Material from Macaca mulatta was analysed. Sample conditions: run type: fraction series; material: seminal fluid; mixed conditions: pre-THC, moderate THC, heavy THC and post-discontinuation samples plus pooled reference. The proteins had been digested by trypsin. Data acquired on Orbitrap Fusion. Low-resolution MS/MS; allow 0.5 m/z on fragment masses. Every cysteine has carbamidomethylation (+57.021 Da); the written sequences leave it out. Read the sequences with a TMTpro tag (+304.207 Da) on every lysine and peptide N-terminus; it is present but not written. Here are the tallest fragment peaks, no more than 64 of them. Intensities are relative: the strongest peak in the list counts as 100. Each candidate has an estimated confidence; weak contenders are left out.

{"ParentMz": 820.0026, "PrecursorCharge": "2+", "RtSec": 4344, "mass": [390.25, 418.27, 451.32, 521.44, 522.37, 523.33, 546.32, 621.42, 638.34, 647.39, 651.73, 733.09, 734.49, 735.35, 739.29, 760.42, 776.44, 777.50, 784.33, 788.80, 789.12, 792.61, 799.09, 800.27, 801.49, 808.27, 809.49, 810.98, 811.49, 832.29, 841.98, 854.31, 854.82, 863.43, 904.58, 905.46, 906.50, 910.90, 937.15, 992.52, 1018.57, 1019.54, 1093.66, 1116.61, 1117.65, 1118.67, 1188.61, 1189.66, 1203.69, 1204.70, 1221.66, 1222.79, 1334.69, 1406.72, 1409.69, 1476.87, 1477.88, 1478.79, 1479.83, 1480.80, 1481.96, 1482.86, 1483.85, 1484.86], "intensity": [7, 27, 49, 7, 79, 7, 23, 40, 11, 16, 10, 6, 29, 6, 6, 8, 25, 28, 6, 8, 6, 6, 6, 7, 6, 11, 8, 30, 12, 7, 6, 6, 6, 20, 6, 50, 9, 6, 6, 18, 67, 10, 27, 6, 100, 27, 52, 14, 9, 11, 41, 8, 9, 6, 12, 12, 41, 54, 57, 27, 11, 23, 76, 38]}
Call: LQTEELVAK (prob. 0.99)
Formula: C61[13C]14H129N13[15N]4O22
Calculated monoisotopic mass: 1637.9849 Da
Mass error: +3.5 ppm
Backbone bonds with an ion: 8 of 8
Precursor neutral mass: 1637.991 Da
Specificity: one end was not made by the enzyme
Peak assignments:
a1	390.25
b1	418.27
y1	451.32
y2	522.37
y2 iso1	523.33
b2	546.32
y3	621.42
b3	647.39
y4	734.49
y4 iso1	735.35
b4	776.44
prec-H2O^2	810.98
y5	863.43
b5	905.46
b5 iso1	906.50
y6	992.52
b6	1018.57
b6 iso1	1019.54
y7	1093.66
b7	1117.65
b7 iso1	1118.67
b8	1188.61
b8 iso1	1189.66
y8-H2O	1203.69
y8-NH3	1204.70
y8	1221.66
y8 iso1	1222.79